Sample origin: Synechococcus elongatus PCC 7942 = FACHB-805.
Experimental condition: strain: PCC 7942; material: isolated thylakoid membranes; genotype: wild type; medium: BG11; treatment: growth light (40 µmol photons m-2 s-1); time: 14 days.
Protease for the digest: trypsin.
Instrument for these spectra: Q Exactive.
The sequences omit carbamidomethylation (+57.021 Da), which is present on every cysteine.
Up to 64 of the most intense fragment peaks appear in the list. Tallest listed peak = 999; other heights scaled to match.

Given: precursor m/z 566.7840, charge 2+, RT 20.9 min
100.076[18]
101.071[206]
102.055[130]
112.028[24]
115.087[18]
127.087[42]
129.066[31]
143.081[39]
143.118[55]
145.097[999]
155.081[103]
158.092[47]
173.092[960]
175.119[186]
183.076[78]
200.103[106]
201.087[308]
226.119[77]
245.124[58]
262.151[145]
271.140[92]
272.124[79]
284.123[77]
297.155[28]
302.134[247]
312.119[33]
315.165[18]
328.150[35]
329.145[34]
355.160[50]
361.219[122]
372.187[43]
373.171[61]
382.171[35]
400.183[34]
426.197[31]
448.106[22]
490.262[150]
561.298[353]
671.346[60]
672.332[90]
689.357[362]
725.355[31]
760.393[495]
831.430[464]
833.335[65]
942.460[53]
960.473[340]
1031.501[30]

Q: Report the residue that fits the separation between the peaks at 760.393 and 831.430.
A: Observed 71.037, residue mass 71.037, matched to alanine (A).

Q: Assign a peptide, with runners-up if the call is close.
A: TAEAAQAEVSR
Confidence: 0.99

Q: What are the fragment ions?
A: 175.119 -> y1 +R; 262.151 -> y2 +S; 361.219 -> y3 +V; 490.262 -> y4 +E; 561.298 -> y5 +A; 689.357 -> y6 +Q; 760.393 -> y7 +A; 831.430 -> y8 +A; 960.473 -> y9 +E; 1031.501 -> y10 +A; 173.092 -> b2 +TA; 302.134 -> b3 +E; 373.171 -> b4 +A; 158.092 -> y1-NH3; 245.124 -> y2-NH3; 671.346 -> y6-H2O; 672.332 -> y6-NH3; 372.187 -> y7-NH3++; 942.460 -> y9-H2O; 155.081 -> b2-H2O; 284.123 -> b3-H2O; 355.160 -> b4-H2O; 426.197 -> b5-H2O; 145.097 -> a2; 115.087 -> internal AA-CO; 143.081 -> internal AA; 183.076 -> internal AE-H2O; 200.103 -> internal AQ; 201.087 -> internal AE; 271.140 -> internal AAQ; 272.124 -> internal AEA; 329.145 -> internal QAE; 400.183 -> internal EAAQ; 101.071 -> immonium Q; 102.055 -> immonium E